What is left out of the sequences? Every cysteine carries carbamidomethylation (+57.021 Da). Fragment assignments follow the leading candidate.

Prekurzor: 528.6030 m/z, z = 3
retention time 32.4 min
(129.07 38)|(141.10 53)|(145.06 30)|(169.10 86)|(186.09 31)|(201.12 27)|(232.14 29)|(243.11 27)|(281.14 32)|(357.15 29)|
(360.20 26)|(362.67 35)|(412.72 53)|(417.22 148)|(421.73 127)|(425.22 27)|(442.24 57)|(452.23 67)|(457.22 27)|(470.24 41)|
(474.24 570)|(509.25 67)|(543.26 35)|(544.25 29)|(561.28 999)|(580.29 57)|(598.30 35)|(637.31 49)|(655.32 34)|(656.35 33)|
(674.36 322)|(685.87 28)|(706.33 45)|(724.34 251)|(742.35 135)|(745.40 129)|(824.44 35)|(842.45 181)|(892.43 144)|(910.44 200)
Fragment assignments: 129.07 [b2], 141.10 [int PA-CO], 145.06 [int GS], 169.10 [int PA], 186.09 [b3], 201.12 [int LS], 232.14 [y2], 243.11 [b4], 281.14 [y6(2+)], 357.15 [b6], 360.20 [y3], 412.72 [y9-H2O(2+)], 417.22 [y4], 421.73 [y9(2+)], 442.24 [a7], 452.23 [b7-H2O], 457.22 [y5-NH3], 470.24 [b7], 474.24 [y5], 509.25 [b8-H2O], 543.26 [y6-H2O], 544.25 [y6-NH3], 561.28 [y6], 580.29 [b9-H2O], 598.30 [b9], 637.31 [b10-H2O], 655.32 [b10], 656.35 [y7-H2O], 674.36 [y7], 724.34 [b11-H2O], 742.35 [b11], 745.40 [y8], 824.44 [y9-H2O], 842.45 [y9], 892.43 [b13-H2O], 910.44 [b13]
Top hit: AGGGGGLGAGSPALSGGQGR
ID confidence: 0.99
Mods: none
Matched intensity: 97%
Bond coverage: 15 of 19
From protein: Ras-related protein Rab-12 (RAB12, Q6IQ22)
Protein positions: 11-30

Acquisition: The sample was sourced from Homo sapiens. Protein cleavage by trypsin. Spectra were acquired by HCD fragmentation.